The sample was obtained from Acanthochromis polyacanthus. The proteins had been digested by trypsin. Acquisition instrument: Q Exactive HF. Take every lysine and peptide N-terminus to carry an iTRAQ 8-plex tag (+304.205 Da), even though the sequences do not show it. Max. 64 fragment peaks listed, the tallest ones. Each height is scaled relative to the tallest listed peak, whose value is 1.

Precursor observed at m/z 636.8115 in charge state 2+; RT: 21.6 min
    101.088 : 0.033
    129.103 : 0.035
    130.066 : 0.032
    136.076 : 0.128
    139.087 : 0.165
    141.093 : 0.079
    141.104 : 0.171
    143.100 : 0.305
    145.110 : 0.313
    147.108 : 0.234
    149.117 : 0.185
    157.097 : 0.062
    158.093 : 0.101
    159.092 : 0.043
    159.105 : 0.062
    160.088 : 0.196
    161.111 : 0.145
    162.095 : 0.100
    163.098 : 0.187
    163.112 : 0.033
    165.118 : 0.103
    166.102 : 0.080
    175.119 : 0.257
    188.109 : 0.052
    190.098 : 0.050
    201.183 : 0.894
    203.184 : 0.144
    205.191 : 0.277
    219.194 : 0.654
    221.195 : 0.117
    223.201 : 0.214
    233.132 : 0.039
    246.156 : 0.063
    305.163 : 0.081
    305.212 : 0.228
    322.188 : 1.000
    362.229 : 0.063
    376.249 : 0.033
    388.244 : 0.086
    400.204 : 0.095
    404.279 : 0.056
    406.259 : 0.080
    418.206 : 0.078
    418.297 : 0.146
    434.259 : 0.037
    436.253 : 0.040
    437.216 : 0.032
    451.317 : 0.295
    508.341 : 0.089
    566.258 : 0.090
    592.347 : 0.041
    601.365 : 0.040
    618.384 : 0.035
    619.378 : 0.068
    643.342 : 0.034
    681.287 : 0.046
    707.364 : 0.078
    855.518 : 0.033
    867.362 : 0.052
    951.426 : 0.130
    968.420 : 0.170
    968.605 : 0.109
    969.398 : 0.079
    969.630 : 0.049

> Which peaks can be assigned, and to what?
322.188 = y2+, 175.119 = y1+, 305.212 = intact tag, 951.426 = b5+, 158.093 = y1-NH3+, 566.258 = y4+, 305.163 = y2-NH3+, 406.259 = b1+, 707.364 = b3+, 867.362 = y6+, 681.287 = y5+, 159.092 = immonium W, 592.347 = b2+, 437.216 = y3+

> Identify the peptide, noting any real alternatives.
TWDEDFR, very strong

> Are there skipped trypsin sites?
Missed cleavages: none.